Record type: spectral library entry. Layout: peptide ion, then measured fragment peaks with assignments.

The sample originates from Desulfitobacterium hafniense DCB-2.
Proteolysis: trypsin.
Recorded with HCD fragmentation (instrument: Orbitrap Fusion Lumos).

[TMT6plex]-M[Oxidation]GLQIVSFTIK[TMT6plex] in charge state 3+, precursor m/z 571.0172
101.0715 85 Q immonium
120.0815 323 F immonium
169.1345 24
176.1079 31
178.2496 88
178.2563 59
185.1659 23
187.1088 48 int(VS)
187.1452 79
197.1296 36
198.0902 59
207.1140 168 int(SF-CO)
221.1297 30 int(FT-CO)
230.1715 234 cleaved tag
231.1142 30 int(FT-H2O)
235.1091 54 int(SF)
249.1246 26 int(FT)
260.1633 190
274.1610 103
282.1828 38
282.6750 32
318.1468 66 int(SFT-H2O)
332.1391 40
336.1573 34 int(SFT)
338.1908 72
359.2509 23 y1-NH3
365.1606 36
370.2313 39 b2-CH4SO
376.2781 841 y1
377.2076 44 b1
395.2360 21
434.2301 148 b2
447.3156 21
455.3213 60
483.3155 108 b3-CH4SO
489.3628 525 y2
500.3428 29
519.3195 61 a3
547.3145 425 b3
564.3412 48
583.3802 62
590.4111 446 y3
611.3749 404 b4-CH4SO
647.3784 40 a4
669.3964 29
675.3735 999 b4
696.4645 69
719.4679 37 y4-H2O
724.4594 214 b5-CH4SO
737.4802 196 y4
760.4625 55 a5
761.4655 62
788.4578 392 b5
806.5014 92 y5-H2O
823.5269 68 b6-CH4SO
824.5132 370 y5
887.5272 65 b6
892.5493 73
905.5679 24 y6-H2O
910.5601 35 b7-CH4SO
923.5806 64 y6
956.5475 97 b7-H2O
974.5606 26 b7
975.5610 35
ID confidence: 0.99

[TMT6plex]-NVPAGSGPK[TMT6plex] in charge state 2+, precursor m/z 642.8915
141.1028 18 int(PA-CO)
169.0979 15 int(PA)
173.1504 45
175.1570 16
176.1604 39
176.1669 12
178.2535 54
186.1537 36
188.1605 37
226.1198 24 int(PAG)
230.1713 514 cleaved tag
230.1777 25
269.6826 13
273.2138 25
295.1414 12
299.1932 14
315.2044 14
316.2201 199 a1
318.2145 16
343.2124 15
343.2321 12
344.2151 999 b1
376.2325 14
376.2779 62 y1
398.2628 21
415.2892 453 a2
421.7531 21 y7^2
443.2843 491 b2
473.3316 229 y2
516.2803 15
530.3533 190 y3
540.3381 23 b3
583.3803 28 a4
611.3751 59 b4
613.3346 31
617.3857 92 y4
633.8860 14 prec-H2O^2
634.3791 55 prec-NH3^2
668.3975 31 b5
674.4075 208 y5
684.3712 47
685.3701 55
687.3809 41
688.3782 45
727.4355 36 y6-H2O
745.4453 135 y6
755.4293 82 b6
784.4487 15
806.4753 21
812.4507 55 b7
824.4884 49 y7-H2O
842.4982 941 y7
927.5156 20
941.5668 91 y8
951.5509 15
1038.5890 12
1055.6102 52
1108.6337 12
1109.6307 24
1112.6383 28
1126.6497 134
1127.6483 175
1129.6572 132
1130.6553 149
ID confidence: 0.99

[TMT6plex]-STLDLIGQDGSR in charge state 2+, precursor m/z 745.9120
110.0722 217
116.0715 51
158.0936 171 y1-NH3
169.1349 79
175.1203 318 y1
178.2548 99
186.1543 54
188.1611 68
229.1200 44 int(LD)
230.1720 629 cleaved tag
245.1264 63 y2-NH3
284.0901 43
284.1376 46
289.2096 90 a1
301.1643 70 y3-H2O
302.1484 86 y3-NH3
315.2622 45
317.2050 154 b1
319.1751 949 y3
329.2413 52
330.1688 62 int(TLD)
343.2570 51
355.2167 46
359.2159 46
376.2790 153
390.2586 61 a2
417.1761 87 y4-NH3
418.2538 205 b2
430.2901 63
434.2030 60 y4
454.2491 46
463.2550 64
472.3013 68
501.3279 143
503.3431 66 a3
531.3386 94 b3
561.3605 48
571.3715 62
572.3660 272
574.3809 48
599.3760 75
602.2567 56 y6-NH3
619.2845 152 y6
646.3661 999 b4
686.3987 82
721.3932 43
731.4556 69 a5
732.3688 78 y7
736.9046 83 prec-H2O^2
759.4507 510 b5
844.5375 44 a6
845.4535 535 y8
872.5353 195 b6
929.5579 83 b7
960.4807 121 y9
1073.5664 96 y10
1172.6453 130 b9
1174.6134 142 y11
1261.6458 131
1315.6633 88
1318.6732 54
1332.6832 219
1333.6842 327
1335.6930 187
ID confidence: 0.99

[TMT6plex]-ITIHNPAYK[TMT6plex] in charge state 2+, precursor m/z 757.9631
110.0720 115 H immonium
158.1369 20
159.1343 25
169.0983 23 int(PA)
173.1507 35
175.1573 27
176.1604 37
178.2525 179
186.1540 50
188.1607 98
188.1669 20
207.0889 49
212.1041 44 int(NP)
230.1715 999 cleaved tag
251.1516 31 int(IH)
252.1105 121 int(HN)
313.2455 21
315.2614 175 a1
343.2567 247 b1
344.2155 34
352.1999 27 int(TIH)
365.1943 19 int(IHN)
376.2782 181 y1
400.2785 88
400.3142 25
416.3099 48 a2
420.2023 28 int(HNPA)
426.2941 64 b2-H2O
429.3050 21
433.2996 23
444.3049 381 b2
457.3004 23
458.3032 27
528.3379 22
529.3396 23
529.3946 74 a3
539.3426 110 y2
539.3787 48 b3-H2O
549.3070 23
553.3163 24
557.3895 199 b3
610.3785 33 y3
630.3883 32
666.4540 52 a4
694.4495 81 b4
704.9041 128
707.4324 346 y4
749.9493 36
780.4980 38 a5
781.4995 40
808.4912 90 b5
821.4762 81 y5
822.4784 97
958.5338 55 y6
1004.4846 20
1178.6370 22
1179.6343 57
1250.6727 76
1254.6753 27
1340.7568 26
1357.7863 50
1358.7825 59
1360.7954 41
1361.7889 43
ID confidence: 0.99

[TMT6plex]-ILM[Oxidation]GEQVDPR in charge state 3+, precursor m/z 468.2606
102.0558 155 E immonium
110.0721 111
120.0817 97
136.0768 167
139.0878 45
143.1191 42
156.0668 224
175.1203 269 y1
178.2527 47
183.1141 66
184.0983 56
185.0935 48
187.0726 51
197.0934 49
197.1300 66
201.1249 61
224.1046 50
224.1278 46
230.1720 554 cleaved tag
247.1308 53
247.1988 48
248.0607 500
248.1827 56
255.1471 76 y2-NH3
272.1739 999 y2
284.7075 52
301.2461 47
313.2459 44
315.2621 98 a1
329.2412 67
343.2573 282 b1
345.2001 125
349.2289 57
359.2155 42
363.2263 45
376.2791 621
410.7908 73
412.2799 57
416.2379 98
433.3015 82
456.3424 360 b2
477.3274 60
483.3172 111
489.3642 241
492.3073 52
505.3235 56
544.2979 43
545.2814 49
590.4125 300
596.4030 56 b4-CH4SO
603.3790 76 b3
607.3339 209
609.2800 200
614.3038 50
618.4067 43
660.4017 95 b4
680.3549 47
689.4816 171
708.3489 122
777.4770 44
778.4714 53
780.4807 44
781.4807 52
837.3929 102
ID confidence: 0.98

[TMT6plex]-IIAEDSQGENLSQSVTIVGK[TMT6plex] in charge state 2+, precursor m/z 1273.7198
173.1507 37
175.1576 27
176.1609 40
178.2519 258
186.1542 41
187.0729 30 int(GE)
188.1611 66
200.1412 27
216.0994 71 int(SQ)
230.1718 999 cleaved tag
230.1787 63
270.1464 32 int(SVT-H2O)
288.1573 31 int(SVT)
297.1583 33
315.2619 409 a1
342.2735 46
343.2570 672 b1
376.2788 208 y1
383.2316 32
398.2072 27
428.3471 83 a2
433.3008 503 y2
455.3581 28
456.3422 459 b2
499.3847 39 a3
525.2336 31
527.3796 261 b3
532.3700 376 y3
628.4266 35 y4-NH3
629.4333 38
645.4547 151 y4
656.4230 187 b4
700.3694 32
700.8713 44
746.5022 264 y5
771.4504 538 b5
830.4866 34 a6
840.4736 29 b6-H2O
845.5716 65 y6
858.4835 158 b6
875.5087 55
932.6041 124 y7
944.3998 26
958.5485 45 a7
968.5322 41 b7-H2O
986.5428 146 b7
1043.5631 79 b8
1043.6396 31 y8-NH3
1060.6627 37 y8
1144.6152 33 a9
1145.6156 40 a9 isotope
1147.6937 80 y9
1172.6072 166 b9
1258.6539 33 a10
1260.7795 33 y10
1261.7847 47 y10 isotope
1265.2100 30 prec-NH3^2
1269.6302 51 b10-NH3
1286.6506 133 b10
1287.6498 151 b10 isotope
1372.7394 43
1399.7325 54 b11
1400.7332 68 b11 isotope
1486.7662 38 b12
ID confidence: 0.99